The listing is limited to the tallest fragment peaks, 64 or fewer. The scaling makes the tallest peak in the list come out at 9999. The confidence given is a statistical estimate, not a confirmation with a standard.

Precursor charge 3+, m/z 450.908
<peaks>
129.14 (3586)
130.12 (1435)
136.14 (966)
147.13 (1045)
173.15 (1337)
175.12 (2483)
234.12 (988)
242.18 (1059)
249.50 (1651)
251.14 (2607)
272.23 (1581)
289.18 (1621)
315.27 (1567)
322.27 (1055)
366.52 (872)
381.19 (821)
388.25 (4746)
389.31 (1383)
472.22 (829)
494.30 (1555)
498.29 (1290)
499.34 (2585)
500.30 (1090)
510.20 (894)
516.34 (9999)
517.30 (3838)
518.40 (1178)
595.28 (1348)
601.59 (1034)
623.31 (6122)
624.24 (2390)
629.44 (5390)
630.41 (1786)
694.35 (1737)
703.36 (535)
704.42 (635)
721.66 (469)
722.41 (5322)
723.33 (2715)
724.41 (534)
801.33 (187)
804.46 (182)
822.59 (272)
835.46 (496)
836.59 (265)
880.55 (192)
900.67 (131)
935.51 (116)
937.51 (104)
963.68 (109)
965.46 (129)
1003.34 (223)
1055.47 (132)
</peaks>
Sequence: IHAGDEVIQVNR, probability 99%
Modifications: none
Molecular formula: C57H95N19O19
Calculated monoisotopic mass: 1349.7052 Da
Bond coverage: 9 of 11
Stretches of unproven order: I1-H2, G4-D5
Marked peaks: 516.34 y4+ | 623.31 b6+ | 629.44 y5+ | 722.41 b7+ | 388.25 y3+ | 517.30 y4+ 13C | 723.33 b7+ 13C | 251.14 b2+ | 499.34 y4-NH3+ | 175.12 y1+ | 624.24 b6+ 13C | 630.41 y5+ 13C | 289.18 y2+ | 272.23 y2-NH3+ | 315.27 y5++ | 494.30 b5+ | 389.31 y3+ 13C | 498.29 y4-H2O+ | 500.30 y4-NH3+ 13C | 322.27 b3+ | 704.42 b7-H2O+ | 835.46 b8+ | 836.59 b8+ 13C

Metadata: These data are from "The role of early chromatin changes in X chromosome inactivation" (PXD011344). Sampled organism(s): Mus musculus. Sample details: strain: TX1072 female embryonic stem cell line or derived clone; material: embryonic stem cell nuclear extract; extract: anti-FLAG immunoprecipitation, on-bead digest. Protein digestion was performed with trypsin. Recorded with HCD fragmentation (instrument: Orbitrap Fusion). Fragment tolerance: 0.5 m/z.